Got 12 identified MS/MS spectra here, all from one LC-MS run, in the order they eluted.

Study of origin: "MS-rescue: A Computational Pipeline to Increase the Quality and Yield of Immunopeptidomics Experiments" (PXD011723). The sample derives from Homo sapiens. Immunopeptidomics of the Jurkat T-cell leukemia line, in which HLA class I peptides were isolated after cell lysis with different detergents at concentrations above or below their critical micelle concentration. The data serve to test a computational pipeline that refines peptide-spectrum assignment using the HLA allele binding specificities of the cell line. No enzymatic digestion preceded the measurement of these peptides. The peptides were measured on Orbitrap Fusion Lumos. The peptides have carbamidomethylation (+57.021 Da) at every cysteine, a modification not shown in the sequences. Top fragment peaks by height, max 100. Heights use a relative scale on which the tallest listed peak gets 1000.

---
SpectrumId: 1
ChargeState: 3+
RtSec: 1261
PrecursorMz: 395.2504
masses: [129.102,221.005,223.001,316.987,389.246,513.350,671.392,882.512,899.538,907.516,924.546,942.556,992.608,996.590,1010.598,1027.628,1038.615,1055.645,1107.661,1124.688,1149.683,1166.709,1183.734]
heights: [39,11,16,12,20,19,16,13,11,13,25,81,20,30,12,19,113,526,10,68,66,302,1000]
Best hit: RTKERPRLK
ID confidence: 0.90
Peak assignments: precursor (1183.73) | y1-H2O (129.10) | b7 (924.55) | precursor-H2O+++ (389.25) | y4 (513.35) | y8 (1027.63) | b5 (671.39) | b7-NH3 (907.52) | y8-NH3 (1010.60)

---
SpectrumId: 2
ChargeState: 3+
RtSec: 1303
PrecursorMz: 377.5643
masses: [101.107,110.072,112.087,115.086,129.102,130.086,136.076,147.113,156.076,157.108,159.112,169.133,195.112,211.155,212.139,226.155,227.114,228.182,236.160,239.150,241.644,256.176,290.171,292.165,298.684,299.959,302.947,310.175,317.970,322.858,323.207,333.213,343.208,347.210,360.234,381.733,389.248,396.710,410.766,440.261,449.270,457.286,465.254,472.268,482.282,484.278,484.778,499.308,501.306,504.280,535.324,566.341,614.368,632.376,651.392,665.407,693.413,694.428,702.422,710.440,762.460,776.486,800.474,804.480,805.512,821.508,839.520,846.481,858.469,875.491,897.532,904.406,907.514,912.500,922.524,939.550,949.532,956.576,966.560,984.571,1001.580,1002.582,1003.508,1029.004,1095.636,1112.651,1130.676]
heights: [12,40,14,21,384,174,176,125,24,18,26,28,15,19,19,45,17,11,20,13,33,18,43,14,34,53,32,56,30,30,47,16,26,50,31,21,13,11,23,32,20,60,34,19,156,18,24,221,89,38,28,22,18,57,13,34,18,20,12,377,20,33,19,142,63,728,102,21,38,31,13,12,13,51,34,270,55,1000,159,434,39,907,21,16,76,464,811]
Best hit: RVSRPPKYK
ID confidence: 0.99
Peak assignments: a8 (956.58) | precursor (1130.68) | b7 (821.51) | b8 (984.57) | y1-H2O (129.10) | b4 (499.31) | Imm-Y (136.08) | y1-NH3 (130.09) | b8-H2O (966.56) | b4-NH3 (482.28) | b7-NH3 (804.48) | y1 (147.11) | y5 (632.38) | y2 (310.18) | b6++ (347.21) | internal PPK (323.21) | internal PK (226.16) | b5-NH3++ (290.17) | b5++ (298.68) | b4-NH3++ (241.64) | internal VSRP (440.26) | y4 (535.32) | b3 (343.21) | b8-NH3++ (484.28) | b2 (256.18) | b6 (693.41) | internal PP (195.11) | Imm-R-NH3 (112.09) | y2-H2O (292.17) | b2-NH3 (239.15) | Imm-K (101.11) | a2 (228.18)

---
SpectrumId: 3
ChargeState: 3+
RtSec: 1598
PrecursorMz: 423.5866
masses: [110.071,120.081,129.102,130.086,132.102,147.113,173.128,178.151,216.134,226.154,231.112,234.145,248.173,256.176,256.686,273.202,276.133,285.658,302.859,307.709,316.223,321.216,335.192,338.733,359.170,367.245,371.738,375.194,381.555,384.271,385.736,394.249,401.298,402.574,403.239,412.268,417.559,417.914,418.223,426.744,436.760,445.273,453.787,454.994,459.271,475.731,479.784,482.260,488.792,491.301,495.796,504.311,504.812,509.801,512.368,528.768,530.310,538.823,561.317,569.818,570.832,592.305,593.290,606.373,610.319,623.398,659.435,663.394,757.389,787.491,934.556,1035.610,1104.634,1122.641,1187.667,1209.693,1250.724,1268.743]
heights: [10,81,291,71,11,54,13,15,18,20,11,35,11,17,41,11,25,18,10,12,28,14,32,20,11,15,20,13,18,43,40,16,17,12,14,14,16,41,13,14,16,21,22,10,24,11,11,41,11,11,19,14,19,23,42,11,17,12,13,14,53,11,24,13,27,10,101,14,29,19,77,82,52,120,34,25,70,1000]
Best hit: RVKKFQFTSK
ID confidence: 0.99
Peak assignments: precursor (1268.74) | y1-H2O (129.10) | b9 (1122.64) | b5 (659.44) | b8 (1035.61) | b2-NH3++ (120.08) | b7 (934.56) | y1-NH3 (130.09) | y1 (147.11) | b9-H2O (1104.63) | b3 (384.27) | b4 (512.37) | b4++ (256.69) | precursor-NH3+++ (417.91) | y4 (482.26) | b6-NH3++ (385.74) | y2 (234.15) | y3 (335.19) | y6 (757.39) | y5 (610.32) | y5-NH3 (593.29) | b7-NH3++ (459.27) | b6 (787.49) | y2-H2O (216.13) | b2 (256.18) | b6++ (394.25) | b3-NH3 (367.25) | b5-H2O++ (321.22) | y5-H2O (592.31) | b4-NH3++ (248.17)

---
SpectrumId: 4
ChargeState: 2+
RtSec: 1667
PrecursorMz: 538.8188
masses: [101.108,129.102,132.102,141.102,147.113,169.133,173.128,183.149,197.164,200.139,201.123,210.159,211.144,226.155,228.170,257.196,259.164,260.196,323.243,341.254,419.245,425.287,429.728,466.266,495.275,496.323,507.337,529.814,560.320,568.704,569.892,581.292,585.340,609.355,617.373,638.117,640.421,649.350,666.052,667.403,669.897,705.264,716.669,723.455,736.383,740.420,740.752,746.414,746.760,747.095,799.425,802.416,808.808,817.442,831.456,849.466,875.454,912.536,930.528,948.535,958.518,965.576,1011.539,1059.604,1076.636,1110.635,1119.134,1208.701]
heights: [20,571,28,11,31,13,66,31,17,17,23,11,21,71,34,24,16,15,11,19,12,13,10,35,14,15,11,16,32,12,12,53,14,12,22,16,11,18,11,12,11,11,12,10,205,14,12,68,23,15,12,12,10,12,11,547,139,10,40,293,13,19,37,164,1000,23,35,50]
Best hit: KVISSNTSLK
ID confidence: 0.99
Peak assignments: precursor (1076.64) | y1-H2O (129.10) | y8 (849.47) | y9 (948.54) | y7 (736.38) | b9 (930.53) | b2 (228.17) | y1 (147.11) | b2-NH3 (211.14) | a1 (101.11) | b3 (341.25) | y6 (649.35) | precursor-H2O++ (529.81) | y2 (260.20) | b8 (817.44) | b8-H2O (799.43) | b3-H2O (323.24) | y8-H2O (831.46) | b2-H2O (210.16)

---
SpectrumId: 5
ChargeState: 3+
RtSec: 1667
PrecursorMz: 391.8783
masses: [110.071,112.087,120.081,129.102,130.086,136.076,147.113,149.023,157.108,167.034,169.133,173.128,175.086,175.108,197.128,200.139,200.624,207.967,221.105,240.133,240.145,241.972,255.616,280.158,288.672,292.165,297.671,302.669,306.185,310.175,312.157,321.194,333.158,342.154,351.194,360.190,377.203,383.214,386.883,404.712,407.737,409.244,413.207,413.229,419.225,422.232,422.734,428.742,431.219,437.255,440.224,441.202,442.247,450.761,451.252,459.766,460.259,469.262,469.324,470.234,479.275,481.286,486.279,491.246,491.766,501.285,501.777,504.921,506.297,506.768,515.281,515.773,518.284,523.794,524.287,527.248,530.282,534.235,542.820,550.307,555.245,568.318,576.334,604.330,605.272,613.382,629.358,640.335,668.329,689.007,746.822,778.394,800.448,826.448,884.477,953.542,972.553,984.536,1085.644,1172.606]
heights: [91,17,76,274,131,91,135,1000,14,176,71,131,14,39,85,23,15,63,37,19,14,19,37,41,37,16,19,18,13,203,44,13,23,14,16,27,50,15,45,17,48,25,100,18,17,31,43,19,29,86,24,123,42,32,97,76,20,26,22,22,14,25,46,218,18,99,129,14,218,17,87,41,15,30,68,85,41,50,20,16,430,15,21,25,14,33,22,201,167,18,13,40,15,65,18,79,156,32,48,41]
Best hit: RM[Oxidation]HNIPVYK
ID confidence: 0.99
Peak assignments: b4 (555.25) | y1-H2O (129.10) | b4-CH4SO (491.25) | y4 (506.30) | y2 (310.18) | a5 (640.34) | b5 (668.33) | y1 (147.11) | y1-NH3 (130.09) | b3 (441.20) | a3 (413.21) | Imm-Y (136.08) | Imm-H (110.07) | a4 (527.25) | b3-CH4SO (377.20) | b3++ (221.11) | internal PVY (360.19) | y3 (409.24) | b5-CH4SO (604.33) | Imm-R-NH3 (112.09) | y2-H2O (292.17) | b7-CH4SO (800.45) | b2-CH4SO (240.15)

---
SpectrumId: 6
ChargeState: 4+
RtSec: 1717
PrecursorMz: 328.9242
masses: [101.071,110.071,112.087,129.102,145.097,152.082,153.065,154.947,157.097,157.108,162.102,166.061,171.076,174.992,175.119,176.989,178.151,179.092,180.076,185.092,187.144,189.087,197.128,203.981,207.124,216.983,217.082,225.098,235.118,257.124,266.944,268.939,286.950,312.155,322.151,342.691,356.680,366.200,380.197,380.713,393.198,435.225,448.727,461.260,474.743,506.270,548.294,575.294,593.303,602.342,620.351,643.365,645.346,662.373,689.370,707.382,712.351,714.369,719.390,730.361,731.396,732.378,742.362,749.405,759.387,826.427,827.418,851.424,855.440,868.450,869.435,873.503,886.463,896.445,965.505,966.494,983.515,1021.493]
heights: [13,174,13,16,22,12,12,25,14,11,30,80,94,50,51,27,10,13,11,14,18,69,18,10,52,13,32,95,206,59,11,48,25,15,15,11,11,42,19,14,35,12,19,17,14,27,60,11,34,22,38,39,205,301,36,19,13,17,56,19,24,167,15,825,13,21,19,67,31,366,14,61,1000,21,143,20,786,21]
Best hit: ITDPHSPSRFR
ID confidence: 0.99
Peak assignments: y7 (886.46) | y6 (749.41) | y8 (983.52) | y7-H2O (868.45) | y5 (662.37) | internal PH (235.12) | y5-NH3 (645.35) | Imm-H (110.07) | y6-NH3 (732.38) | y8-H2O (965.51) | internal HS (225.10) | internal TD-CO (189.09) | y4-NH3 (548.29) | internal PH-CO (207.12) | y1 (175.12) | y6-H2O++ (366.20) | internal TD (217.08) | y6-H2O (731.40) | y8-NH3 (966.49) | a2 (187.14) | b2-H2O (197.13) | y3-NH3 (461.26) | b3-H2O (312.16) | internal PHS (322.15) | internal SP (185.09) | internal SP-CO (157.10) | y7-NH3 (869.44) | Imm-R-NH3 (112.09) | y7-NH3++ (435.23) | y1-H2O (157.11)

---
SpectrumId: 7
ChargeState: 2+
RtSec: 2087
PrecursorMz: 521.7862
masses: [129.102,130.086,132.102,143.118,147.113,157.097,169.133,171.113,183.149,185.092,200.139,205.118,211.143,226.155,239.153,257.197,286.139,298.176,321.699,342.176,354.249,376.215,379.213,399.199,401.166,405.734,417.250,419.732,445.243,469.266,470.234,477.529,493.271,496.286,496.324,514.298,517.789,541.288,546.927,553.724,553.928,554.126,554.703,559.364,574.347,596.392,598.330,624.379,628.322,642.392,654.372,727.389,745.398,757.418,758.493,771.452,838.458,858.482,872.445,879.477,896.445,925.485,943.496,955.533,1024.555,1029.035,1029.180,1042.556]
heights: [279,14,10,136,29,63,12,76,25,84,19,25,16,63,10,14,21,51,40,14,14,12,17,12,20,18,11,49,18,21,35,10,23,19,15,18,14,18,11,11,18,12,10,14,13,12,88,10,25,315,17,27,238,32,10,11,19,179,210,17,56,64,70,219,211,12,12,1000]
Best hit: SPIFKAGHSV
ID confidence: 0.99
Peak assignments: y7 (745.40) | y9 (955.53) | y8 (858.48) | y6 (598.33) | b2 (185.09) | b9 (925.49) | a2 (157.10) | b3 (298.18) | b8++ (419.73) | y5 (470.23) | y7-H2O (727.39) | y2 (205.12) | y9-H2O++ (469.27) | b8 (838.46) | b4 (445.24) | y3 (342.18) | y4 (399.20) | a4 (417.25)

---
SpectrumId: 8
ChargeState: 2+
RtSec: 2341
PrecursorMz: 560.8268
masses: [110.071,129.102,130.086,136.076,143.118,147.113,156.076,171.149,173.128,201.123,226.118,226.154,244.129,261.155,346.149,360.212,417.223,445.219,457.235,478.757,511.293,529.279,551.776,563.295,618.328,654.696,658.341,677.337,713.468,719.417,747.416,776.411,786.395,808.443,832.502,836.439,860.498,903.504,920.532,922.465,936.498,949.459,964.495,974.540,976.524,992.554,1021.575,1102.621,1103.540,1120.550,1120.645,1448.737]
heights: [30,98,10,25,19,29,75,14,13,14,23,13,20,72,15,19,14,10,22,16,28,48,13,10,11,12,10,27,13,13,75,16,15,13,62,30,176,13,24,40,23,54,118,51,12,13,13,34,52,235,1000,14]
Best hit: VTYRNLINK
ID confidence: 0.99
Peak assignments: precursor (1120.65) | b7 (860.50) | y1-H2O (129.10) | b6 (747.42) | y2 (261.16) | a7 (832.50) | b8 (974.54) | y1 (147.11) | y8++ (511.29) | Imm-Y (136.08) | y7 (920.53) | y2-NH3 (244.13) | b2 (201.12) | y8 (1021.58) | y7-NH3 (903.50) | a2 (173.13) | a6 (719.42) | y1-NH3 (130.09)

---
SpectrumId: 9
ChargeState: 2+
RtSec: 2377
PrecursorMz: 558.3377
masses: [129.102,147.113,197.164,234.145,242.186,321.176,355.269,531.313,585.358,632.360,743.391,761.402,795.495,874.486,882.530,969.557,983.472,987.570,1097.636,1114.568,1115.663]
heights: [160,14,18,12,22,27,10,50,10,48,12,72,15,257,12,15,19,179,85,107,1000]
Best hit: KLLETPISSK
ID confidence: 0.99
Peak assignments: precursor (1115.66) | y8 (874.49) | y9 (987.57) | y1-H2O (129.10) | y7 (761.40) | y5 (531.31) | y6 (632.36) | y3 (321.18) | b2 (242.19) | b9 (969.56) | b7 (795.50) | y1 (147.11) | b8 (882.53) | y7-H2O (743.39) | y2 (234.15) | b3 (355.27) | b5 (585.36)

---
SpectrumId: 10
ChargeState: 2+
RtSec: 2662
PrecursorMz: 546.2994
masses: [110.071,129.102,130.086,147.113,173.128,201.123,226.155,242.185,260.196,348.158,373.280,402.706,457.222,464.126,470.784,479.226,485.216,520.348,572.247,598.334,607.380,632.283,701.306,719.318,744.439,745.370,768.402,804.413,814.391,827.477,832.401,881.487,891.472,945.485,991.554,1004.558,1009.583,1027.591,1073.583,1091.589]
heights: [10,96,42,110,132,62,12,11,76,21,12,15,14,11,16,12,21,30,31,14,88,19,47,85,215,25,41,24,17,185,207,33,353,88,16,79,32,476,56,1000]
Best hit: SLM[Oxidation]HSFILK
ID confidence: 0.99
Peak assignments: precursor (1091.59) | y7 (891.47) | y6 (744.44) | b7 (832.40) | y7-CH4SO (827.48) | a2 (173.13) | y1 (147.11) | y1-H2O (129.10) | b8 (945.49) | y5 (607.38) | b6 (719.32) | y8 (1004.56) | y2 (260.20) | b2 (201.12) | b6-H2O (701.31) | y1-NH3 (130.09) | b7-CH4SO (768.40) | b8-CH4SO (881.49) | b5 (572.25) | y4 (520.35) | b4 (485.22) | b3 (348.16) | b7-H2O (814.39) | a4 (457.22) | y3 (373.28) | y2-H2O (242.19) | Imm-H (110.07)

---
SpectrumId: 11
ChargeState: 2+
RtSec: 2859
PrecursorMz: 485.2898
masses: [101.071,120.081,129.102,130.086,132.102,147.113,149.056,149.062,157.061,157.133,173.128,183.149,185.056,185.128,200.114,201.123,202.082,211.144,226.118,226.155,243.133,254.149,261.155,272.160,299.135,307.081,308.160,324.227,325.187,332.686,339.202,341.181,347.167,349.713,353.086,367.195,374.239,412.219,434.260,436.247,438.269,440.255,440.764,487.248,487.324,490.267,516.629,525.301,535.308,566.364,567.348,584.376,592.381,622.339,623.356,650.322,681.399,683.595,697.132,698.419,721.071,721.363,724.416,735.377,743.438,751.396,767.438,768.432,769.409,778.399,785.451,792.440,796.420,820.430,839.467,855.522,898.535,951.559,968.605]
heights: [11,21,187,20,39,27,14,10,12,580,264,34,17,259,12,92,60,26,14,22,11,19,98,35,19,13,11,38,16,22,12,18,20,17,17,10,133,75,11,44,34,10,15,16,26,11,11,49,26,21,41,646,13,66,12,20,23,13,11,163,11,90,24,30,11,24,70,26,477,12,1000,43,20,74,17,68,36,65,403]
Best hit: ALSNPILNK
ID confidence: 0.99
Peak assignments: y7 (785.45) | y5 (584.38) | a2 (157.13) | internal LS-CO (173.13) | b2 (185.13) | y1-H2O (129.10) | y6 (698.42) | y3 (374.24) | y2 (261.16) | internal LS (201.12) | internal LSNP (412.22) | y7-H2O (767.44) | internal SN (202.08) | y5-NH3 (567.35) | internal PIL (324.23) | y8 (898.54) | b3 (272.16) | internal NPIL (438.27) | internal PI-CO (183.15) | y1 (147.11) | y4 (487.32) | internal PI (211.14) | y7-NH3 (768.43) | y6-NH3 (681.40) | y1-NH3 (130.09) | b3-H2O (254.15) | internal SNP (299.14) | y6++ (349.71) | internal NPI (325.19) | y8-H2O++ (440.76)

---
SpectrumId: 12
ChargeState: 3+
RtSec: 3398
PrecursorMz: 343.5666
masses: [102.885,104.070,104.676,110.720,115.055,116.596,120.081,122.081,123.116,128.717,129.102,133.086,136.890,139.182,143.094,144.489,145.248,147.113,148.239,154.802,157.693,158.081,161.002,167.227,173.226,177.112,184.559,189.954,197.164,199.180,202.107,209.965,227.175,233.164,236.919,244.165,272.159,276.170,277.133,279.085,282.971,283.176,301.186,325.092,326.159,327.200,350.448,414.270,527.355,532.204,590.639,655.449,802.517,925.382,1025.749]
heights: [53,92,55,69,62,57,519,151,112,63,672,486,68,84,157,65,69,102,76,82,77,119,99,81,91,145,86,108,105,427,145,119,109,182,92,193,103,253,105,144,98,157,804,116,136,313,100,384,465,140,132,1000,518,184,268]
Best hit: IIFKIIGPK
ID confidence: 0.99
Peak assignments: y6 (655.45) | y3 (301.19) | y1-H2O (129.10) | Imm-F (120.08) | y7 (802.52) | y5 (527.36) | a2 (199.18) | y4 (414.27) | internal FK (276.17) | y2 (244.17) | y3-H2O (283.18) | b2 (227.18) | y1 (147.11)